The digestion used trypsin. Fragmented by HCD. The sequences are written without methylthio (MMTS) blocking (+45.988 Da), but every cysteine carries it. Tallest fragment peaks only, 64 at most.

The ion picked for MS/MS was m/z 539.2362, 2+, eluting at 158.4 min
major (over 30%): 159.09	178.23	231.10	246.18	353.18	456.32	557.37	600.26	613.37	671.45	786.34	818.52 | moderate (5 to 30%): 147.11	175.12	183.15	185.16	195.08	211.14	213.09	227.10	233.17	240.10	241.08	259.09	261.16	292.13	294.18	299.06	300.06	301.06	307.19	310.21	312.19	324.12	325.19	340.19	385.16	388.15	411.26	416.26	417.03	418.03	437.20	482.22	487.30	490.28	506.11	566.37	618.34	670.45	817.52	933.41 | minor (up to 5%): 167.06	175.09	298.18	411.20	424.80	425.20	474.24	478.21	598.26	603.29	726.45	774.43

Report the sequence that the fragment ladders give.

Precursor record: m/z 539.2362 | charge 2+ | neutral mass 1076.458 Da.

y ions: C-terminus first, starting mass water plus a proton (19.018):
y1 175.12: +156.10 = R
y2 324.12: +149.00 = C(+45.99)
y3 437.20: +113.08 = L/I
y4 600.26: +163.06 = Y
y5 786.34: +186.08 = W
y6 933.41: +147.07 = F
MH+ minus the last y ion: 144.06 = maybe G + S; order not shown

For the b series, read from the N-terminus and start from a proton (1.007):
b 292.13: +291.12 = maybe Q + Y; order not shown
b 478.21: +186.08 = W

Sequence with mass gaps: [gap 144.06]FWYLCR. Mass does not tell L from I, so L stands for either.

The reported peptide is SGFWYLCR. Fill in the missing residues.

The gap of 144.06 is SG, calculated 144.053.
Whole peptide: calculated 1076.457 Da, measured 1076.458.

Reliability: 99%
What each peak is: 159.09 is Imm-W | 175.12 is y1 | 292.13 is b3 | 324.12 is y2 | 385.16 is y5-NH3++ | 437.20 is y3 | 478.21 is b4 | 600.26 is y4 | 786.34 is y5 | 933.41 is y6